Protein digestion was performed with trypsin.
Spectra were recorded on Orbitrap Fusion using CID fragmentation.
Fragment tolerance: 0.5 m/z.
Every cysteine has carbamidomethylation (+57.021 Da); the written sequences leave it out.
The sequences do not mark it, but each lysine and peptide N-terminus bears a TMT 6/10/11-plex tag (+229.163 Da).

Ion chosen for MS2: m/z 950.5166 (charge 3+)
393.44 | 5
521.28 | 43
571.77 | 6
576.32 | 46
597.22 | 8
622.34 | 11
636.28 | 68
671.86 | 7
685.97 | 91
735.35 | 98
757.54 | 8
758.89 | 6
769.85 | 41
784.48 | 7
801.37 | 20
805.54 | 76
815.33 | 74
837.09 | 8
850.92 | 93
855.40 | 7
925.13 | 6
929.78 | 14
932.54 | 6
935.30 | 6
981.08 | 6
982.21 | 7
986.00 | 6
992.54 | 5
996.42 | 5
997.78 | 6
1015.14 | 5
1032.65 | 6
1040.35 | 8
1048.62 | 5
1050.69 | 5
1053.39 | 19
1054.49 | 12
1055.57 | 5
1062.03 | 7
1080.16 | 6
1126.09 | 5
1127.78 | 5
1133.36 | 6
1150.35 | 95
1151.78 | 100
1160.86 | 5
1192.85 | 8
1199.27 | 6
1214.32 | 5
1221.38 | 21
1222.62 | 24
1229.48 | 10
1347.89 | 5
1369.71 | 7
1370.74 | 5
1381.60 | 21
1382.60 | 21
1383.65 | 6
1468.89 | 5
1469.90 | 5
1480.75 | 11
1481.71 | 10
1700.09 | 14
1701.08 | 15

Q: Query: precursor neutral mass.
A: Evaluating 3 × (m/z − 1.00728) gives 2848.528 Da.

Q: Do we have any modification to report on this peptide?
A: No, nothing to report.

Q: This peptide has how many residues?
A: It has 22 residues.

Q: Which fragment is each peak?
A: {"735.35": "b10²⁺", "1150.35": "y10", "850.92": "b12²⁺", "815.33": "b11²⁺", "636.28": "b8²⁺", "521.28": "b6²⁺", "1381.60": "y12", "1221.38": "y11", "1382.60": "y12 isotope", "1053.39": "y9", "1701.08": "b12 isotope", "1700.09": "b12", "1054.49": "y9 isotope", "1480.75": "y13", "1229.48": "b19²⁺", "1481.71": "y13 isotope", "757.54": "b3", "855.40": "y7", "1369.71": "b9", "784.48": "y6", "1469.90": "b10 isotope", "1468.89": "b10", "1370.74": "b9 isotope"}

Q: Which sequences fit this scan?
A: {"AKVPADTEVVCAPPTAYIDFAR": 0.99}